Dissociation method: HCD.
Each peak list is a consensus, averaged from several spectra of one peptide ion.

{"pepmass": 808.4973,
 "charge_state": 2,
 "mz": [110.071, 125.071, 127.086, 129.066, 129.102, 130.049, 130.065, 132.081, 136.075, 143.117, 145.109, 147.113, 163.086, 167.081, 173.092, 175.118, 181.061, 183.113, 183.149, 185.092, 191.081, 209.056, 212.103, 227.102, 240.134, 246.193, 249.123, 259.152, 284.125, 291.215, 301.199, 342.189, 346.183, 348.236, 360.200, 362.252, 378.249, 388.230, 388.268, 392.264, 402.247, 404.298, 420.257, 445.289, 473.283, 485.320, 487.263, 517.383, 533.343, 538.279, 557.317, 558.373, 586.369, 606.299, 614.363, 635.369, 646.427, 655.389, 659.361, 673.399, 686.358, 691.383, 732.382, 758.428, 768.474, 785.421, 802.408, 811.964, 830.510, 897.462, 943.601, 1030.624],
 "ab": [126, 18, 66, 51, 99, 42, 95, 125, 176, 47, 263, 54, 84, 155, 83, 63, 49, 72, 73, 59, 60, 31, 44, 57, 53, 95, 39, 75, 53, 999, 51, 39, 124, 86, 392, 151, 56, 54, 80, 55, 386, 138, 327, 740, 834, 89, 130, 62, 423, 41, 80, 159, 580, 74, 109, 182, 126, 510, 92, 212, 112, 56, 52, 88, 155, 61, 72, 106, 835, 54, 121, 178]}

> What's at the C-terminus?
The residue is lysine (K).

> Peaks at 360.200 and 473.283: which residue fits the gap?
Subtraction gives 113.083, which matches the residue mass of leucine or isoleucine (L/I) (113.084).

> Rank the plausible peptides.
[iTRAQ4plex]-TNLISLPSIIEK[iTRAQ4plex] - secure, 99%

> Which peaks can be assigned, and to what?
whole tag (145.109), PS-H2O internal (167.081), PS internal (185.092), y1 (291.215), b2-H2O (342.189), b2 (360.200), y2-H2O (402.247), y2 (420.257), a3 (445.289), b3 (473.283), y3 (533.343), a4 (558.373), b4 (586.369), y4 (646.427), b5-H2O (655.389), b5 (673.399), b6-H2O (768.474), y6 (830.510), y7 (943.601), y8 (1030.624)